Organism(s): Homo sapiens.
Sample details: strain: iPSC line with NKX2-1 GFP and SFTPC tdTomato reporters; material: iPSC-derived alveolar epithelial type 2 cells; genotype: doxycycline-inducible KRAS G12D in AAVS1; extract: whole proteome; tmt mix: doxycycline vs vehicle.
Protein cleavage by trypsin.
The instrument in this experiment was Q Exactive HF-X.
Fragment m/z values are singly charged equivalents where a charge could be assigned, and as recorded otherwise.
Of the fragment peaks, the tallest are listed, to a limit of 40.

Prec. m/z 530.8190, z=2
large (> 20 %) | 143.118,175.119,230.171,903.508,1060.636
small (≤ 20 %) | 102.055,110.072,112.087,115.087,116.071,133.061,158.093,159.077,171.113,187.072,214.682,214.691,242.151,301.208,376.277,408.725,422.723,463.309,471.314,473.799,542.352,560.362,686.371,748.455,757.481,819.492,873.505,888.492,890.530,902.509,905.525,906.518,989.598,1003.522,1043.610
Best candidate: AVAASK[TMT6plex]ER (prob. 99%)
Modified residues: a TMT 6/10/11-plex tag on K6 | Molecular formula: C42[13C]4H82N13[15N]O14 | Monoisotopic mass: 1059.6239 Da | Intensity explained: 65% | Residues the ladder does not order: S5-K6
Ion assignments: 175.119 -> y1 +R, 748.455 -> y4 +SK[TMT6plex]E, 819.492 -> y5 +A, 890.530 -> y6 +A, 989.598 -> y7 +V, 171.113 -> b2 +AV, 242.151 -> b3 +A, 757.481 -> b6 +ASK[TMT6plex], 158.093 -> y1-NH3, 873.505 -> y6-NH3, 143.118 -> a2, 1060.636 -> precursor, 102.055 -> immonium E, 112.087 -> immonium R-NH3, 230.171 -> tag ion